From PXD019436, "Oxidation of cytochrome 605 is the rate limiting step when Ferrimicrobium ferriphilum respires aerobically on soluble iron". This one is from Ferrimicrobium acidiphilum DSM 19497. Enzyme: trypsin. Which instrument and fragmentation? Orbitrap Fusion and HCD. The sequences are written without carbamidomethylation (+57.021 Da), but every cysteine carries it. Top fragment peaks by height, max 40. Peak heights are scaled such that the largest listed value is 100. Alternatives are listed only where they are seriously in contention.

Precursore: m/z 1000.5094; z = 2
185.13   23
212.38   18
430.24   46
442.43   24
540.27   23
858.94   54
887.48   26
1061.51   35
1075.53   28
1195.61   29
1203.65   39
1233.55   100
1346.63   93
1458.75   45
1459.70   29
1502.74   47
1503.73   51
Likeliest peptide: LALAEGVLGDDGSMGALPSAR
Reliability: probable
Modifications: none | Chemical formula: C84H142N24O30S | Precursor mass error: -0.1 ppm | Share of listed intensity explained: 49% | Bond coverage: 6 of 20 | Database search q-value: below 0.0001 | Protein: RNA polymerase-associated protein RapA (rapA, A0A0D8FVN3) | Taxon: Ferrimicrobium acidiphilum | Observed mass: 1999.004 Da | Order not shown by the fragments: L1-A2, L3-E5, G6-V7, G9-D10, D11-L17, P18-R21
Ion assignments:
185.13   23 (b2)
212.38   18 (?)
430.24   46 (y4)
442.43   24 (?)
540.27   23 (?)
858.94   54 (?)
887.48   26 (?)
1061.51   35 (y11)
1075.53   28 (?)
1195.61   29 (?)
1203.65   39 (?)
1233.55   100 (y13)
1346.63   93 (y14)
1458.75   45 (?)
1459.70   29 (?)
1502.74   47 (y16)
1503.73   51 (?)